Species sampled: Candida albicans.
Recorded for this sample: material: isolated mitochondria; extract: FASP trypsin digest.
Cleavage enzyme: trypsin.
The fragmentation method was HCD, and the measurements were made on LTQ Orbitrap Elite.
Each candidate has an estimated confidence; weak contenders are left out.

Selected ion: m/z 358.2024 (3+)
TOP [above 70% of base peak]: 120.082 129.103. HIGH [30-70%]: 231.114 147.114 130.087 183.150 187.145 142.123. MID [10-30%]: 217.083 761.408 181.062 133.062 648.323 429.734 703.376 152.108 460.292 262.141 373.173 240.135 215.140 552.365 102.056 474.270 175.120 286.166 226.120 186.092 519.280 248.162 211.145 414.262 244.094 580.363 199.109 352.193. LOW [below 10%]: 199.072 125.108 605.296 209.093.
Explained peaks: y1 147.114; y2 262.141; y4 519.280; y5 648.323; y6 761.408; y7++ 429.734; b2 215.140; y1-H2O 129.103; y1-NH3 130.087; y3-H2O 373.173; a2 187.145; immonium E 102.056
Match: LTPLEKEDK
Conf.: 0.99
Other possibilities: -
Chemical formula: C47H81N11O17
Calculated mass: 1071.5812 Da
Error: +3.9 ppm
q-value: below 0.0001
Species: Candida albicans
Observed mass: 1071.585 Da
Order not fixed by the main ion series: L1-T2, K6-E7